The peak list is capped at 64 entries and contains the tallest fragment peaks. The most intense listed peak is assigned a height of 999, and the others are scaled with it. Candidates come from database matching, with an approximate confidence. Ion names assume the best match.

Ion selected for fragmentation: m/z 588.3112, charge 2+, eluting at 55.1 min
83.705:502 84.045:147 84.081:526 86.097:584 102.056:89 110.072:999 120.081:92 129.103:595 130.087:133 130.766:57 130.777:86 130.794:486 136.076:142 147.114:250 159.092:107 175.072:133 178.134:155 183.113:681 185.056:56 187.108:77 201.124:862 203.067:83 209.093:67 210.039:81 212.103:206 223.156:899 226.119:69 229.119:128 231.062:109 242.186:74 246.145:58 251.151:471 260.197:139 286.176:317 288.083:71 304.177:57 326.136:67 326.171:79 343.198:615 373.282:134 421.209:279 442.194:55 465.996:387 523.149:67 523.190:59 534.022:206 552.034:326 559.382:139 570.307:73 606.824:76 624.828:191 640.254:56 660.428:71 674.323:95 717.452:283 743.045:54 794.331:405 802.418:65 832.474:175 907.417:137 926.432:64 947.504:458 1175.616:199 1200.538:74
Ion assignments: 147.114 y1+, 260.197 y2+, 373.282 y3+, 559.382 y5+, 660.428 y6+, 717.452 y7+, 832.474 y8+, 947.504 y9+, 229.119 b2+, 129.103 y1-H2O+, 130.087 y1-NH3+, 242.186 y2-H2O+, 326.136 b3-H2O+, 102.056 a1+, 201.124 a2+, 1175.616 precursor+, 288.083 DDG internal, 84.045 imm. E-H2O, 84.081 imm. K-NH3, 86.097 imm. L/I
ID: EVDDGTSVLLK
Probability: 0.99
Other possibilities: nothing close
Modifications: none
Elemental formula: C50H86N12O20
Calculated monoisotopic mass: 1174.6081 Da
Bonds covered: 8 of 10
From protein: DNA replication complex GINS protein PSF1 (GINS1, Q14691)
Location: 160-170
Organism: Homo sapiens
Neutral mass: 1174.608 Da
Order taken from the database: E1-V2, S7-V8

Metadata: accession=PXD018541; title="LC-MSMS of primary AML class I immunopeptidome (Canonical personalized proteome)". The sample was obtained from Homo sapiens. Sample details: material: leukemic blasts; clinical group: acute myeloid leukemia; extract: MHC class I peptides. Take into account that no protease digestion was applied to these peptides. MS/MS acquired on Q Exactive HF.